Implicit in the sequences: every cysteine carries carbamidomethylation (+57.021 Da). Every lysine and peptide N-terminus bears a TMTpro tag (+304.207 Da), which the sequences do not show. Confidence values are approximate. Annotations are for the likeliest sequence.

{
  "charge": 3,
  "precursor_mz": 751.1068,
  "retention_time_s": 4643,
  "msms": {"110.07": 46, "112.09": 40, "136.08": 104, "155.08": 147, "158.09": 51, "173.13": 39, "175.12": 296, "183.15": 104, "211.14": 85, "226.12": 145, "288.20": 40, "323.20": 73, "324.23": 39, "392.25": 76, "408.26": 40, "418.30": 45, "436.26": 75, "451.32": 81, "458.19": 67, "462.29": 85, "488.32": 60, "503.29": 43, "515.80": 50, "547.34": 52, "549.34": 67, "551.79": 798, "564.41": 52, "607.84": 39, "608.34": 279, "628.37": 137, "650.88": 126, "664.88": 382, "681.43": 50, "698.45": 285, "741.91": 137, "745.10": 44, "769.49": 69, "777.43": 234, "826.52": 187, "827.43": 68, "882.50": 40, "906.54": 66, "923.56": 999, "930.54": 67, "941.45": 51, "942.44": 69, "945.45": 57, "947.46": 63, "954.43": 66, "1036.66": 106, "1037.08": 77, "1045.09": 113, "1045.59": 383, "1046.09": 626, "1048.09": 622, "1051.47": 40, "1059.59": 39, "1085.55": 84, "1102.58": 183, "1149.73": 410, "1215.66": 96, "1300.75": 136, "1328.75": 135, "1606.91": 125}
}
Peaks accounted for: 175.12 = y1 +R, 288.20 = y2 +L, 488.32 = y4 +LS, 698.45 = y6 +PI, 769.49 = y7 +A, 826.52 = y8 +G, 923.56 = y9 +P, 462.29 = y9^2+, 1036.66 = y10 +L, 1149.73 = y11 +L, 1606.91 = y16, 930.54 = y18^2+ +PR, 392.25 = b1 +S, 323.20 = b3^2+ +PR, 1102.58 = b8, 551.79 = b8^2+, 1215.66 = b9 +L, 608.34 = b9^2+, 1328.75 = b10 +L, 664.88 = b10^2+, 741.91 = b12^2+ +PG, 777.43 = b13^2+ +A, 882.50 = b15^2+ +PI, 158.09 = y1-NH3, 681.43 = y6-NH3, 906.54 = y9-NH3, 628.37 = b3-NH3, 1085.55 = b8-NH3, 1300.75 = a10, 745.10 = parent-H2O^3+, 155.08 = PG internal, 183.15 = LP-CO internal, 211.14 = LP internal, 226.12 = PGA internal, 324.23 = LLP internal, 436.26 = PGAPI internal, 458.19 = PTGSD internal, 549.34 = PGAPIL internal, 112.09 = imm. R-NH3
Likeliest peptide: SPRPTGSDLLPGAPILSLR (prob. 99%)
Modifications: only the fixed ones
Formula: C94[13C]7H172N26[15N]2O29
Precursor mass error: -1.5 ppm
Matched intensity: 68%
Bonds covered: 11 of 18
Protein match: Serine/threonine-protein kinase 11-interacting protein (STK11IP, Q8N1F8)
Position in protein: 599-617
Neutral mass: 2250.299 Da

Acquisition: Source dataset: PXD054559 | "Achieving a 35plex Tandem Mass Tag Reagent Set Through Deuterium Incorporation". The biological material was derived from Homo sapiens. Sample details: material: cells. The sample was digested using trypsin. Fragment ions were generated by HCD.